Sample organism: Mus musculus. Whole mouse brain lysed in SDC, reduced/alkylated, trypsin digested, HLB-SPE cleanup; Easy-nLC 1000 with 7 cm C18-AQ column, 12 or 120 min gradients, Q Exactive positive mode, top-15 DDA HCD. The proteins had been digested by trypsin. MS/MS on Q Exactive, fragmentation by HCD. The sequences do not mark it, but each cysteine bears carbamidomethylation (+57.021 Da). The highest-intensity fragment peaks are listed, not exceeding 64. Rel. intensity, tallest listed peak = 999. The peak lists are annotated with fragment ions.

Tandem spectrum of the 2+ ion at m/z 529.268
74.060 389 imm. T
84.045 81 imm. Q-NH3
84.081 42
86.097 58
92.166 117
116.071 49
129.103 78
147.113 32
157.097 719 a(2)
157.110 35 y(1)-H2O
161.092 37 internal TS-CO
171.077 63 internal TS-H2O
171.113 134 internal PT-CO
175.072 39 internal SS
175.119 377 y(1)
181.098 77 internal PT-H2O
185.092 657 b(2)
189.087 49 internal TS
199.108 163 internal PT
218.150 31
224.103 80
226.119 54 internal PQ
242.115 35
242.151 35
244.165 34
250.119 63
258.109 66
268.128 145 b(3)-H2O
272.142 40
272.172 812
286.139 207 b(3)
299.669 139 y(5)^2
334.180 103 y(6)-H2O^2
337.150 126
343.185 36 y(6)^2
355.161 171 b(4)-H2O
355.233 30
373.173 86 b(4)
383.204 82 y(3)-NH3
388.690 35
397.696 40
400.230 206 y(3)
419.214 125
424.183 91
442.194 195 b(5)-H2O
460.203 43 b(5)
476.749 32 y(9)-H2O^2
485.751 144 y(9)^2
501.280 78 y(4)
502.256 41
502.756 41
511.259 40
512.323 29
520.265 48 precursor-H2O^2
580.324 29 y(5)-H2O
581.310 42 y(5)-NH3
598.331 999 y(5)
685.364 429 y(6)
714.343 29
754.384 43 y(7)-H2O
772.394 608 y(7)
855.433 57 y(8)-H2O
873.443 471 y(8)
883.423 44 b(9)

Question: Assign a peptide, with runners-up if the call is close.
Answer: SPTSSPTPQR (near certain)

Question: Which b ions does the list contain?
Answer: b2, b3, b4, b5 and b9.

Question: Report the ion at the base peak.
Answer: m/z 598.331 represents y(5), namely the last 5 residues (PTPQR), charge 1+.

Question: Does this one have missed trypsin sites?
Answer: No, none.

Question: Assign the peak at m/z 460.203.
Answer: The peak at m/z 460.203 comes from b(5), that is, the first 5 residues (SPTSS), charge 1+.